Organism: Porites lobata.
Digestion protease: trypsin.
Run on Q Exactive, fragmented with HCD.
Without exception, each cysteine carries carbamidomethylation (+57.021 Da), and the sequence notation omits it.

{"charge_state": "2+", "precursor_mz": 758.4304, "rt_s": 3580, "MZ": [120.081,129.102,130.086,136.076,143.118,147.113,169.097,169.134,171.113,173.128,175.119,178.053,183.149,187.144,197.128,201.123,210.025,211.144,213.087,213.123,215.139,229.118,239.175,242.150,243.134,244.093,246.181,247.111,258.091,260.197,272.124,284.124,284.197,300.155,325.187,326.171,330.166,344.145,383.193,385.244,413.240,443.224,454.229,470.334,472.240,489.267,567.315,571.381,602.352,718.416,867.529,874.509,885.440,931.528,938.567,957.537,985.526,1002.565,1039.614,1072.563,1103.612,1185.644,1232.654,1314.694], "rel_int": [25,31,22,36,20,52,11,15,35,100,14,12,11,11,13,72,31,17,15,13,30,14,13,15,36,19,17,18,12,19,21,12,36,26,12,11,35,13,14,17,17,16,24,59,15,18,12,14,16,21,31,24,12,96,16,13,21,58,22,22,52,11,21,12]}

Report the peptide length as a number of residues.
Its length is 15 residues.

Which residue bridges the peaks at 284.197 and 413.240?
That is a gap of 129.043, so it matches glutamate (E) (residue mass 129.043).

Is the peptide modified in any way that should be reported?
Yes, the following: oxidation on M10.

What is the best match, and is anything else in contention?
{"LGIETAGGVM[Oxidation]TPLIK": "99%"}

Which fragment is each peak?
147.113 (y1), 260.197 (y2), 470.334 (y4), 571.381 (y5), 718.416 (y6), 874.509 (y8), 931.528 (y9), 1002.565 (y10), 1103.612 (y11), 1232.654 (y12), 171.113 (b2), 284.197 (b3), 413.240 (b4), 129.102 (y1-18), 130.086 (y1-17), 867.529 (y9-64), 938.567 (y10-64), 1039.614 (y11-64), 567.315 (b6-18), 143.118 (a2), 385.244 (a4), 300.155 (int GIE)